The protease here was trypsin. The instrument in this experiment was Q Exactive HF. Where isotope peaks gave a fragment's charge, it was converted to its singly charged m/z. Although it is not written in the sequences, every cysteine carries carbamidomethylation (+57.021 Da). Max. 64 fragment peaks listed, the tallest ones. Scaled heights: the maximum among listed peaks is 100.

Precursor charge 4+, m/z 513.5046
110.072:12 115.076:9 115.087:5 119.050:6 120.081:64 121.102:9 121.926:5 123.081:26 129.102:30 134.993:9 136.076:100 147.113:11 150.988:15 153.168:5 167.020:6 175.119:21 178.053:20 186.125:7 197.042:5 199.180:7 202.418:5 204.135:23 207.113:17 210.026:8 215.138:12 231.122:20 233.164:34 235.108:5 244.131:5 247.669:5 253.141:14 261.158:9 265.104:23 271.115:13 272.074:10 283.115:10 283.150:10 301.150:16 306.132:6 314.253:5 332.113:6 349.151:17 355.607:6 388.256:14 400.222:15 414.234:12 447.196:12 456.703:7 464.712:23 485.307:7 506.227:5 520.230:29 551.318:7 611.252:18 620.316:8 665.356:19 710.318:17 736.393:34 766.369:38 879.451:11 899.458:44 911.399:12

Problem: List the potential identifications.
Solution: RDHSDVSNQLYANYAIGK
P(correct): 99%
Other contenders: none in contention

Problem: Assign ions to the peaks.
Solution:
ion	m/z
H immonium	110.072
y1-H2O	129.102
Y immonium	136.076
y1	147.113
y2-H2O	186.125
y2	204.135
int VSN	301.150
b5++	306.132
int YAN	349.151
y4	388.256
b8-H2O++	447.196
b9++	520.230
y5	551.318
b5	611.252
y6	665.356
b6	710.318
y7	736.393
y8	899.458
b8	911.399

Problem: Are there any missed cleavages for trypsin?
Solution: Total missed: 1 (after R1).

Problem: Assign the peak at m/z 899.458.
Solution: m/z 899.458 = y8; the last 8 residues (YANYAIGK), charge 1+.